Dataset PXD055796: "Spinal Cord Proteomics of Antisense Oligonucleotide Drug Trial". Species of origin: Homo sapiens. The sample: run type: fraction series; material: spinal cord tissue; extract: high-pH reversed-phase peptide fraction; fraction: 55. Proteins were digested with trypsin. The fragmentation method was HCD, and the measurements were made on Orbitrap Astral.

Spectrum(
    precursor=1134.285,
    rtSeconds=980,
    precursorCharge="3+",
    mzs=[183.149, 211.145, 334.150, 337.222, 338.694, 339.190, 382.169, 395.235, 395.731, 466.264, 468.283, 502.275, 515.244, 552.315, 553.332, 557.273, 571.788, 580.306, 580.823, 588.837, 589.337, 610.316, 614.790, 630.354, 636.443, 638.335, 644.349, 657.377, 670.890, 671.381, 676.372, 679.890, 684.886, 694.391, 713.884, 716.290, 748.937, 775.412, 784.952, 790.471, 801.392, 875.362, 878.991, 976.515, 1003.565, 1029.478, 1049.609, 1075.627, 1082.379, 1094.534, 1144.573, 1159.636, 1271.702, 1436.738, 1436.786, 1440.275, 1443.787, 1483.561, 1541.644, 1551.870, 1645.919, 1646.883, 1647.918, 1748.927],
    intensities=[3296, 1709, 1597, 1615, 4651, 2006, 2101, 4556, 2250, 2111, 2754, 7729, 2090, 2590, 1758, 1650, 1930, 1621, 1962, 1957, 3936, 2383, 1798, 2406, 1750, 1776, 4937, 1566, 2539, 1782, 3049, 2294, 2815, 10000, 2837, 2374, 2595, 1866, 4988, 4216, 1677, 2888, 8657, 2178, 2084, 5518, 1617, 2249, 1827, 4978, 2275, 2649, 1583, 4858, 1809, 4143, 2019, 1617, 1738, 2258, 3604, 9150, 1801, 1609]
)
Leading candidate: [TMTpro]-YAHLVDVGQVGVNVPIPVPLPMFSFTGSR [0.90]
Modified residues: a TMTpro tag on the N-terminus; Monoisotopic mass: 3399.8338 Da; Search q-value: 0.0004; Source protein: Methylmalonate-semialdehyde/malonate-semialdehyde dehydrogenase [acylating], mitochondrial (ALDH6A1, Q02252); Species: Homo sapiens; Observed mass: 3399.833 Da; Order not shown by the fragments: A2-H3, V5-D6, V7-G8, V10-G11, V12-P19, P21-M22, F23-R29
Assignments: 502.275 is b6^2+, 1029.478 is y9, 644.349 is b9^2+, 338.694 is b3^2+, 395.235 is b4^2+, 676.372 is b3, 713.884 is b11-17^2+, 684.886 is b10-18^2+, 468.283 is b1, 1159.636 is b8, 515.244 is y9^2+, 1003.565 is b6, 1443.787 is b11, 571.788 is y10^2+, 801.392 is y7